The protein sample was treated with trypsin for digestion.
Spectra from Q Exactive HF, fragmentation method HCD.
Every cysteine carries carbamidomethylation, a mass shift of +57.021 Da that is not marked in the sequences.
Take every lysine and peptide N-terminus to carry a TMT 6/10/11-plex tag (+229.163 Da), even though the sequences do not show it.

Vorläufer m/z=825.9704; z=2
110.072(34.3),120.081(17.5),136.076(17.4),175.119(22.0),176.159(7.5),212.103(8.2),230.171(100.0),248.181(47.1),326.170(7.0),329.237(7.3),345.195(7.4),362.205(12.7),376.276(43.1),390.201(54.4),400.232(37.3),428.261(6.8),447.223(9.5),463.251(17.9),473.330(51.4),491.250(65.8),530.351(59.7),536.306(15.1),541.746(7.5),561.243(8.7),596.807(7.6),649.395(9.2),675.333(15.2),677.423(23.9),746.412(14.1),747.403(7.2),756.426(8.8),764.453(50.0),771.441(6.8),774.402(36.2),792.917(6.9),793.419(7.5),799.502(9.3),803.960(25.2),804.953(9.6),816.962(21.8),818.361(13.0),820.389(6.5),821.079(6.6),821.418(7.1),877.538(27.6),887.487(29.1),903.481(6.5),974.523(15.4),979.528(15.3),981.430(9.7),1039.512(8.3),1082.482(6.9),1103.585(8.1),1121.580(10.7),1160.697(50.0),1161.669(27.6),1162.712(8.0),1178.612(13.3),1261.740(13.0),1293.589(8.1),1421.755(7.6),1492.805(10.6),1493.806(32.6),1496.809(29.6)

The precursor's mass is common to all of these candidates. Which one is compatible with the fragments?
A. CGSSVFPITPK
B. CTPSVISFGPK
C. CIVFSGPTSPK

Candidate B.

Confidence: 99%
Peak labels:
376.276 → y1
473.330 → y2
530.351 → y3
677.423 → y4
764.453 → y5
877.538 → y6
1160.697 → y9
1261.740 → y10
390.201 → b1
491.250 → b2
675.333 → b4
774.402 → b5
887.487 → b6
974.523 → b7
1121.580 → b8
1178.612 → b9
1103.585 → b8-H2O
362.205 → a1
463.251 → a2
746.412 → a5
816.962 → parent-H2O++
120.081 → immonium F
230.171 → cleaved tag